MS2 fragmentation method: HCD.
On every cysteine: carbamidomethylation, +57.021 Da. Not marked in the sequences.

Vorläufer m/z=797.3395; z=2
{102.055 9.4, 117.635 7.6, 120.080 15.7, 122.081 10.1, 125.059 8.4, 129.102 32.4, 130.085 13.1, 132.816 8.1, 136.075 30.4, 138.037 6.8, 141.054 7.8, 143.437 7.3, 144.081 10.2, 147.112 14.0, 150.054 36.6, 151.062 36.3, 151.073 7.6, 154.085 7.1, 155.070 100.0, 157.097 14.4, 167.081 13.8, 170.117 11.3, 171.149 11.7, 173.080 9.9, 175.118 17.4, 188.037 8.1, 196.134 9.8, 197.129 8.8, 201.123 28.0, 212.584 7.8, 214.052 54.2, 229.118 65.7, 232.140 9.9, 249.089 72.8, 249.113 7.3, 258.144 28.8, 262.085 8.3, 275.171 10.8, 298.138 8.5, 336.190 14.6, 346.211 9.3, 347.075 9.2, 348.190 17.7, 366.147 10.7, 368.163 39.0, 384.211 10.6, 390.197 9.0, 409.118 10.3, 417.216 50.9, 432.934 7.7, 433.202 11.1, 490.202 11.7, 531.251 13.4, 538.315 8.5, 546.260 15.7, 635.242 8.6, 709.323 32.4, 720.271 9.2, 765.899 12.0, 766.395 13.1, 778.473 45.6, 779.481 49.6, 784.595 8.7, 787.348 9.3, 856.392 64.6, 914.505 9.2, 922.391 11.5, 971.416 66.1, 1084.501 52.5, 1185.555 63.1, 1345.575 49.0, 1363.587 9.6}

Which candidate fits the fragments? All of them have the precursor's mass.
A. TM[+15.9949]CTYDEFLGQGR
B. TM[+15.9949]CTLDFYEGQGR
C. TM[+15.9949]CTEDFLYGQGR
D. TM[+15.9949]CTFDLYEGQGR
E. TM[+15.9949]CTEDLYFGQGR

Result: B, TM[+15.9949]CTLDFYEGQGR. Tally of matched b and y ions: 8 for A, 12 for B, 8 for C, 10 for D and 8 for E.

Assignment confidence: high
Marked peaks:
| m/z | ion |
|---|---|
| 175.118 | y1 |
| 232.140 | y2 |
| 417.216 | y4 |
| 546.260 | y5 |
| 709.323 | y6 |
| 856.392 | y7 |
| 971.416 | y8 |
| 1084.501 | y9 |
| 1185.555 | y10 |
| 1345.575 | y11 |
| 249.089 | b2 |
| 409.118 | b3 |
| 720.271 | b6-H2O |
| 102.055 | imm(E) |
| 120.080 | imm(F) |
| 136.075 | imm(Y) |